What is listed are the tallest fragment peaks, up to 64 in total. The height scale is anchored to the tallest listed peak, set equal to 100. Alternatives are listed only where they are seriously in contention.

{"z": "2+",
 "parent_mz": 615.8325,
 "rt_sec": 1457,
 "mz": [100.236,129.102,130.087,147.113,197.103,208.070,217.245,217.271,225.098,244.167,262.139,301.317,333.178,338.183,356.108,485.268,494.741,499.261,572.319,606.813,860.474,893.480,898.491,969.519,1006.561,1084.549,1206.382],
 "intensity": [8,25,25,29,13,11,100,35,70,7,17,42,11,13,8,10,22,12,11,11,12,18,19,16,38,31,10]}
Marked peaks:
147.113,y1
262.139,y2
333.178,y3
893.480,y8
1006.561,y9
572.319,y10 2+
225.098,b2
338.183,b3
898.491,b8
969.519,b9
485.268,b9 2+
1084.549,b10
129.102,y1-H2O
130.087,y1-NH3
197.103,a2
Putative peptide: SHLGRYLAADK
Chance of being right: 99%
Modifications: none
Chemical formula: C54H87N17O16
Calculated mass: 1229.6517 Da
Mass error: -1.0 ppm
Intensity explained: 55%
Bonds covered: 6 of 10
Source protein: Fascin (Fscn1, Q61553)
Residues: 64-74
Precursor neutral mass: 1229.650 Da
Order taken from the database: G4-A8

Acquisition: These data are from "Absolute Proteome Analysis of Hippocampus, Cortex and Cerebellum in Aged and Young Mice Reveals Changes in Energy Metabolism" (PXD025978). Sample: Mus musculus. Sample details: strain: C57BL/10J; extract: SDS lysate, MED FASP LysC and trypsin digest. Proteins were digested with trypsin. For these measurements the instrument was Q Exactive HF and fragmentation was done by HCD.